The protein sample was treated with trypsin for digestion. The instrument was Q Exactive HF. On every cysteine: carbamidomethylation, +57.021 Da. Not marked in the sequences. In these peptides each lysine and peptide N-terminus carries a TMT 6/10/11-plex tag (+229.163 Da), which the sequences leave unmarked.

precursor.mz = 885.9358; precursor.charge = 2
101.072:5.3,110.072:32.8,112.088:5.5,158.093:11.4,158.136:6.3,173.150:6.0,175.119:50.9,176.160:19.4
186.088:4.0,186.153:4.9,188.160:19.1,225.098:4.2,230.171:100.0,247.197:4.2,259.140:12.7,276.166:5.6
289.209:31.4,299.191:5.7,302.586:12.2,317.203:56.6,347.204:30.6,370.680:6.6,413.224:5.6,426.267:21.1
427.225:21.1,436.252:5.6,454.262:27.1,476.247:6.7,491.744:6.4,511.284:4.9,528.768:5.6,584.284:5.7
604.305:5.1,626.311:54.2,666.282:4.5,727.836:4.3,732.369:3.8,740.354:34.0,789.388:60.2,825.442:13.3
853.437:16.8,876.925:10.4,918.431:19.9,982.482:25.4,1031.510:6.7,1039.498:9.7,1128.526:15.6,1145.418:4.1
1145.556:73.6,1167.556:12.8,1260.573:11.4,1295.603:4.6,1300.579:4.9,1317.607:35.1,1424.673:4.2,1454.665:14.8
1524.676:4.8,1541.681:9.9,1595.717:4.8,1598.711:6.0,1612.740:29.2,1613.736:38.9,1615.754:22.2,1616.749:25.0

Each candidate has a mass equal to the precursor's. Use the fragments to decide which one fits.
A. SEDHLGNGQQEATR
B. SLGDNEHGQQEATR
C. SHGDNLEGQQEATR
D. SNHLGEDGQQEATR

The answer is C.

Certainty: almost certain, 99%
Marked peaks: 175.119 y(1)+; 276.166 y(2)+; 347.204 y(3)+; 476.247 y(4)+; 604.305 y(5)+; 732.369 y(6)+; 789.388 y(7)+; 918.431 y(8)+; 1031.510 y(9)+; 1145.556 y(10)+; 1260.573 y(11)+; 1317.607 y(12)+; 1454.665 y(13)+; 727.836 y(13)++; 317.203 b(1)+; 454.262 b(2)+; 511.284 b(3)+; 626.311 b(4)+; 740.354 b(5)+; 853.437 b(6)+; 982.482 b(7)+; 491.744 b(7)++; 1039.498 b(8)+; 1167.556 b(9)+; 584.284 b(9)++; 1424.673 b(11)+; 158.093 y(1)-NH3+; 259.140 y(2)-NH3+; 1128.526 y(10)-NH3+; 1300.579 y(12)-NH3+; 436.252 b(2)-H2O+; 289.209 a(1)+; 426.267 a(2)+; 825.442 a(6)+; 876.925 p-H2O++; 186.088 internal-GQ; 101.072 Q immonium; 110.072 H immonium; 112.088 R-NH3 immonium; 230.171 tag ion